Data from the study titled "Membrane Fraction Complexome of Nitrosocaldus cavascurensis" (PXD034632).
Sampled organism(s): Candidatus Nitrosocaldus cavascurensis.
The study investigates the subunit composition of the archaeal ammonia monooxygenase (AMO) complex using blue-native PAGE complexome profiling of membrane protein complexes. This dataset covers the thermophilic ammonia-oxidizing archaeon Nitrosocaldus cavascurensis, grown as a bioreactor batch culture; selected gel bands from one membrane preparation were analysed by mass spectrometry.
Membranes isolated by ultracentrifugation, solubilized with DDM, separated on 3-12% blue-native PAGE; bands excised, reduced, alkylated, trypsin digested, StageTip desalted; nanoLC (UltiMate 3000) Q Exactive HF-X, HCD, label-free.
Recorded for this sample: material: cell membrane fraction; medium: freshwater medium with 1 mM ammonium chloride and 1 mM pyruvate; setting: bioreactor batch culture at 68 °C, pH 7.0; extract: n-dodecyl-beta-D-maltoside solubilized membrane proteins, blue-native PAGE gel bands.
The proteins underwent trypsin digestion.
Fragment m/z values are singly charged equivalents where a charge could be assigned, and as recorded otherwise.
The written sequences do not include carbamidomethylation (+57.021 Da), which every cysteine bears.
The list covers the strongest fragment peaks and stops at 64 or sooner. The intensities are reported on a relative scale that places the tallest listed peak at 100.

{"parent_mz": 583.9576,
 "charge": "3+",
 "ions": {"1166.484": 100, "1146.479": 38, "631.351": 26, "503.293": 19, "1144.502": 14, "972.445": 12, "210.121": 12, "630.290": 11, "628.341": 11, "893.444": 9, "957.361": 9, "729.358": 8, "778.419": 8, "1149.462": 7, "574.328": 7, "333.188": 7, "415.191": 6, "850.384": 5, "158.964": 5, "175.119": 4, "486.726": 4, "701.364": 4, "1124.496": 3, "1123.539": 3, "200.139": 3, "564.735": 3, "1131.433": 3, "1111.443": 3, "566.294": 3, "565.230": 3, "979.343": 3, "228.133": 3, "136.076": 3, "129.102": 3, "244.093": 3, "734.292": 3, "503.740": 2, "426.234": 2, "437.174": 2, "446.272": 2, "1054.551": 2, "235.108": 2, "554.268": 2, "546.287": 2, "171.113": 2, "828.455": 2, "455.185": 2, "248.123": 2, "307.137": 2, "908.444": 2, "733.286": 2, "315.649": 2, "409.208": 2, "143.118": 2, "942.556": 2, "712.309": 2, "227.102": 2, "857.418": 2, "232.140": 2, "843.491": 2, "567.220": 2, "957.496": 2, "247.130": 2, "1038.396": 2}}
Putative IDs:
1. [+26.0157]-KGVDGM[+15.9949]VQDFGAGITGR | tentative, 55%
Identified fragments: {"y1": 175.119, "y2": 232.140, "b6-NH3 2+": 307.137, "b6 2+": 315.649, "y3": 333.188, "b4-NH3": 409.208, "b4": 426.234, "y4": 446.272, "b9 2+": 486.726, "y5": 503.293, "b6-CH4SO": 566.294, "y6": 574.328, "b6": 630.290, "y7": 631.351, "a7": 701.364, "b7": 729.358, "y8": 778.419, "b8": 857.418, "y9": 893.444, "b9-CH4SO": 908.444, "b9": 972.445}